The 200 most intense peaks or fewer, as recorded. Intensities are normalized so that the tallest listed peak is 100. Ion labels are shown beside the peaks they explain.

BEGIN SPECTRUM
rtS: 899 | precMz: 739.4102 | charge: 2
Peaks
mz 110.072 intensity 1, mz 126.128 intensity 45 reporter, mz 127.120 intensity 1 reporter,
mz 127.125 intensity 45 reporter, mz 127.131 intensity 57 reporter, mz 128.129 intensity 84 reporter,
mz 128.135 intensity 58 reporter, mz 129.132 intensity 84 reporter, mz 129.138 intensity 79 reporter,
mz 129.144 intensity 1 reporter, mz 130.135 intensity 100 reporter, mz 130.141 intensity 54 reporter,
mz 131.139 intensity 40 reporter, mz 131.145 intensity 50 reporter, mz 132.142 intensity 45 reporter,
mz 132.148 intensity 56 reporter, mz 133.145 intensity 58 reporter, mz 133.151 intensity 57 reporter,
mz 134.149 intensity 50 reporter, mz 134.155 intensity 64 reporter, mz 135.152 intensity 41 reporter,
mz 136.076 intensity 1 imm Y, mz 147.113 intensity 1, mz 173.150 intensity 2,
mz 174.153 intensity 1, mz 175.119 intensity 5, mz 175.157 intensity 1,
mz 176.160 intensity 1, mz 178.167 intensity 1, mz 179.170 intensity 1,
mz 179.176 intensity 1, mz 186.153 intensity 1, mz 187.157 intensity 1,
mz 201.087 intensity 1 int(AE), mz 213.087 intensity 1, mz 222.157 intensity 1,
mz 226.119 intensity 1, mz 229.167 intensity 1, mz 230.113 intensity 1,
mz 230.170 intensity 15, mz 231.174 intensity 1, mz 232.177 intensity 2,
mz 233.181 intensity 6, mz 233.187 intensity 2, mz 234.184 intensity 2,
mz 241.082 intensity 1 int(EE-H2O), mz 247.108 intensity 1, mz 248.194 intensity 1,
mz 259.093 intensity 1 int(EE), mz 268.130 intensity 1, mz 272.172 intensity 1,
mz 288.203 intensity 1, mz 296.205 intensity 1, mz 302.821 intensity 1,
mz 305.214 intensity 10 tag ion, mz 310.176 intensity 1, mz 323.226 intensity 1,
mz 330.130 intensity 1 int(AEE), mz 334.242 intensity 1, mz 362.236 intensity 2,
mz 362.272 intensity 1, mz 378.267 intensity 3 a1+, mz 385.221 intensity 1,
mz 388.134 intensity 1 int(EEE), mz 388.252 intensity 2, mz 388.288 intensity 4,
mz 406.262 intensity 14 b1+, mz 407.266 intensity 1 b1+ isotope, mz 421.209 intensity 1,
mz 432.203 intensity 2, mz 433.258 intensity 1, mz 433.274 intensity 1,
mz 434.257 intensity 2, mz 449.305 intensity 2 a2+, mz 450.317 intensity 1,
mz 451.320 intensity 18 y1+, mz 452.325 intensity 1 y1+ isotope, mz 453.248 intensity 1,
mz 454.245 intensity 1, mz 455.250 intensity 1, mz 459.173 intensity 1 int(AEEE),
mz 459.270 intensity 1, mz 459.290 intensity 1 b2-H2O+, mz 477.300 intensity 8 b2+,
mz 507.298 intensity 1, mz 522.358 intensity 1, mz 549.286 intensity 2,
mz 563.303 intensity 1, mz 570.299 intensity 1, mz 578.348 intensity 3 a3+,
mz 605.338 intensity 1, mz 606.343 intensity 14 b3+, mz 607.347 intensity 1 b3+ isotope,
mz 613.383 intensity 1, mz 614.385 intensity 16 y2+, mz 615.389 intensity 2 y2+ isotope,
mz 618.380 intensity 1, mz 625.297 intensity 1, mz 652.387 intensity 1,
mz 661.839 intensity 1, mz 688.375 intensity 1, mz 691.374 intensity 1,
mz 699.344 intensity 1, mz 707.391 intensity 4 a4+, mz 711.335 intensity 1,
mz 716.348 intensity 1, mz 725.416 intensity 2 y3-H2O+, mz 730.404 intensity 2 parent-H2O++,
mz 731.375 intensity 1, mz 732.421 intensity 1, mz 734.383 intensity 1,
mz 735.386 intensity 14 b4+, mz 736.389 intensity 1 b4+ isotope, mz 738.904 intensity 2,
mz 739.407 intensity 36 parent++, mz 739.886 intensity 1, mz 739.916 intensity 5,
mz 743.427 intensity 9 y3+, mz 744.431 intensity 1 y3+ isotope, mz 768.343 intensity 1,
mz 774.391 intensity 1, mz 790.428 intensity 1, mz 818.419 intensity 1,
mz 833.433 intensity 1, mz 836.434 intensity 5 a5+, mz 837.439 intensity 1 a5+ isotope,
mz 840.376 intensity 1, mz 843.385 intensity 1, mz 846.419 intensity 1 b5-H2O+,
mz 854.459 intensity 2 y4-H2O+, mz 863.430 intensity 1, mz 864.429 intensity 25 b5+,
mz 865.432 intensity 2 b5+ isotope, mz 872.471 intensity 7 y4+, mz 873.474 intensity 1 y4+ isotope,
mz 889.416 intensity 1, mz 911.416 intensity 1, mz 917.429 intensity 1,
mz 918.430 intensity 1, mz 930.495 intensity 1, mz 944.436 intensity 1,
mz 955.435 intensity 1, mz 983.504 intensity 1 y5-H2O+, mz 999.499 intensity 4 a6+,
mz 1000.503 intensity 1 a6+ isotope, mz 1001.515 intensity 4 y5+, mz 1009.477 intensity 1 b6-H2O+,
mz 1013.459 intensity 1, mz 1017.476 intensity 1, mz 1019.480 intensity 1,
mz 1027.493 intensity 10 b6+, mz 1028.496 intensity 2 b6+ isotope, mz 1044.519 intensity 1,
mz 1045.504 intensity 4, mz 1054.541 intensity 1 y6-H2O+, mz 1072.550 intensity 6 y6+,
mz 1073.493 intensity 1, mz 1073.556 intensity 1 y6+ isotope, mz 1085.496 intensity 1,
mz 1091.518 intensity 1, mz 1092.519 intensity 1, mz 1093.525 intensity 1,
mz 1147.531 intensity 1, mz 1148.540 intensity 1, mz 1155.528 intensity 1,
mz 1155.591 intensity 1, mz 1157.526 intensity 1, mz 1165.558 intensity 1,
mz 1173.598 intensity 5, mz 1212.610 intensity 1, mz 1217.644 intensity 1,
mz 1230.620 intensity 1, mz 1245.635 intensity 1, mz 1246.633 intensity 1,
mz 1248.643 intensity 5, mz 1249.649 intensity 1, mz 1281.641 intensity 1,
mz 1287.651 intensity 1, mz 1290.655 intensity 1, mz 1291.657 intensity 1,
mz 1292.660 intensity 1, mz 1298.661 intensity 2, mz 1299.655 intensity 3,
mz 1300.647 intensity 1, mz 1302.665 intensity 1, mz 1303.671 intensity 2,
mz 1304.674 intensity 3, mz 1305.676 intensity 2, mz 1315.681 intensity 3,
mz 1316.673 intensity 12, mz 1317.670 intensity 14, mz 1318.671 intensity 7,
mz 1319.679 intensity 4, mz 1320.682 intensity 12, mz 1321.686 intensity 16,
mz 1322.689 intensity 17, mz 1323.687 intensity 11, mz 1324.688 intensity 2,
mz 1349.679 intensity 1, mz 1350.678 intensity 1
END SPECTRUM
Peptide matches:
- [TMTpro]-TAEEEYK[TMTpro] (prob. 0.99)
Precursor error: +6.8 ppm; Measured neutral mass: 1476.806 Da; Order not fixed by the main ion series: none

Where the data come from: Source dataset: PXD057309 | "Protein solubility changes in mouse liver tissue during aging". The analysed material came from Mus musculus. The study examines how protein solubility changes in mouse liver with age, profiling soluble and insoluble (insolubilome) protein fractions. Liver tissue fractions from mice of different ages were TMT 18-plex labelled, pooled and fractionated, so each run holds all conditions. Sample conditions: run type: fraction series; material: liver; fraction: 15. Peptides were generated by digestion with trypsin. Recorded with HCD fragmentation (instrument: Orbitrap Exploris 480).